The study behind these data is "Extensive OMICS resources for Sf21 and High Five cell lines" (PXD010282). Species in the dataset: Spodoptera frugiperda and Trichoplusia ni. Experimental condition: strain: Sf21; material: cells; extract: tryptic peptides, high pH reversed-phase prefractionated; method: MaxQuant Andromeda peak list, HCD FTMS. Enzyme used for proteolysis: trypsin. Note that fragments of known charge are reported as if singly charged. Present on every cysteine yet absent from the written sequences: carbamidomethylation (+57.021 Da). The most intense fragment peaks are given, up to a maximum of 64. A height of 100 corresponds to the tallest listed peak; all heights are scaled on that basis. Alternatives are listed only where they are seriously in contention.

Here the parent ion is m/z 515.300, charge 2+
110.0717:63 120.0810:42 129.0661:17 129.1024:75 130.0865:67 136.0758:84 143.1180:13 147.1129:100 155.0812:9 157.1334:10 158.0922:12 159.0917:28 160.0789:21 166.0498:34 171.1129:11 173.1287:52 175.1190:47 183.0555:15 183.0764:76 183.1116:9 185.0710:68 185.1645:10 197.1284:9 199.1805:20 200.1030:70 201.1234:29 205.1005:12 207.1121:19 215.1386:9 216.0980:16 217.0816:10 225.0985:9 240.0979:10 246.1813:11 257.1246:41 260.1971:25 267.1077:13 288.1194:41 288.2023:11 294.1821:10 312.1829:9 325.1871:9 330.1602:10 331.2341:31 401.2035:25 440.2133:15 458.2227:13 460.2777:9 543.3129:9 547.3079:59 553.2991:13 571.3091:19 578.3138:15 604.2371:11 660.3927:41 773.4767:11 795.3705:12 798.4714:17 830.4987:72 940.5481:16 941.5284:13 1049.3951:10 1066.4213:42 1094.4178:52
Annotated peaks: y1 +K 147.11 | y2 +I 260.20 | y3 +A 331.23 | y4 +E 460.28 | y5 +S 547.31 | y6 +I 660.39 | y7 +L 773.48 | y8 +G 830.50 | b2 +AQ 200.10 | b3 +G 257.12 | y1-H2O 129.10 | y1-NH3 130.09 | y9-H2O 940.55 | y9-NH3 941.53 | b2-NH3 183.08 | b3-NH3 240.10 | b6-NH3 553.30 | SEA internal 288.12 | ISEA internal 401.20
Interpretation: AQGLISEAIK 0.99
PTMs: none
Chemical formula: C45H80N12O15
Calculated monoisotopic mass: 1028.5866 Da
Intensity explained: 45%
Cleavages seen: 8 of 9
Measured neutral mass: 1028.585 Da
Order not shown by the fragments: A1-Q2